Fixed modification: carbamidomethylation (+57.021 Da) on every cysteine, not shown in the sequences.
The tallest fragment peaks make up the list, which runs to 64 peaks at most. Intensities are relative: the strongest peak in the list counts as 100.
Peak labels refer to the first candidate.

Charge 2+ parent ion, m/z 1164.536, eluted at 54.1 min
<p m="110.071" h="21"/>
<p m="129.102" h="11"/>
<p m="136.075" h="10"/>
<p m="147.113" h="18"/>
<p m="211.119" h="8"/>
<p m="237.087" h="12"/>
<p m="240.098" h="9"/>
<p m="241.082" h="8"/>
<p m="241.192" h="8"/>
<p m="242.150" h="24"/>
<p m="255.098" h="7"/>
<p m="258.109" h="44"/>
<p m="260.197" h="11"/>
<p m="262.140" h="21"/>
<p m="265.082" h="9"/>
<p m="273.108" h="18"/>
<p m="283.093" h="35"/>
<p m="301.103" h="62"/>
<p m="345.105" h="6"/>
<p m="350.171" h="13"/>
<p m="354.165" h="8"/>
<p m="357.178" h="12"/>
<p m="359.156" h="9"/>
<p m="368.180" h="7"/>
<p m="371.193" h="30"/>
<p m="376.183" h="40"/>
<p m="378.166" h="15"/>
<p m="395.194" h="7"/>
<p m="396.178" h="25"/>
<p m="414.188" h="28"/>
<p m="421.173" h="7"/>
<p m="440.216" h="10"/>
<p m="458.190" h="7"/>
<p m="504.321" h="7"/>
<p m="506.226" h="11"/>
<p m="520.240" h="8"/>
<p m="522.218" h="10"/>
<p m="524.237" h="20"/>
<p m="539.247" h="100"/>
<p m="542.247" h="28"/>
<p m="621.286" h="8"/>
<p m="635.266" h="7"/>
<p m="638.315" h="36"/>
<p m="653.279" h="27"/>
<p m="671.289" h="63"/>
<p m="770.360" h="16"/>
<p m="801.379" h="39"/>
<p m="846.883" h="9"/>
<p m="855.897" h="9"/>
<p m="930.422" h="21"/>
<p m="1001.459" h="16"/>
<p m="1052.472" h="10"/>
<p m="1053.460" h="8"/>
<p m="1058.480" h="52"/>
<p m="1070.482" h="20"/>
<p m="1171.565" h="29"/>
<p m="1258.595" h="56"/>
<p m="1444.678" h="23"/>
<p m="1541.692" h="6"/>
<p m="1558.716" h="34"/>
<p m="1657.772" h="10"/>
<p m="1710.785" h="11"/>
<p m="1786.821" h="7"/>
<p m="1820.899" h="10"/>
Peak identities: y4 at 539.247, b5 at 671.289, b2 at 301.103, y11 at 1258.595, y9 at 1058.480, internal QE at 258.109, y3 at 376.183, y6 at 801.379, y5 at 638.315, b2-H2O at 283.093, y13 at 1558.716, internal ELQ at 371.193, y10 at 1171.565, b4 at 542.247, b3 at 414.188, b5-H2O at 653.279, b3-H2O at 396.178, internal LQ at 242.150, y12 at 1444.678, y2 at 262.140, y7 at 930.422, b4-H2O at 524.237, b8 at 1070.482, a2 at 273.108, y1 at 147.113, b6 at 770.360, y8 at 1001.459, internal QEV at 357.178, y1-H2O at 129.102, b8-H2O at 1052.472, immonium Y at 136.075, y4-NH3 at 522.218, y3-NH3 at 359.156, internal QE-H2O at 240.098, y5-NH3 at 621.286, b8-NH3 at 1053.460, y15 at 1786.821, internal GAEY at 421.173, y13-NH3 at 1541.692
Putative peptide: (ac)-EELQEVNWSLGAEYVYNDK
Estimated probability: 65%
Runners-up: none found
Observed mass: 2327.057 Da

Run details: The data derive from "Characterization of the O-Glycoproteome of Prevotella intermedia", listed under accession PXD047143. Sample origin: Prevotella intermedia ATCC 25611 = DSM 20706. Sample details: strain: ATCC 25611. The protease used was trypsin. What were the spectra measured on? Orbitrap Fusion Lumos.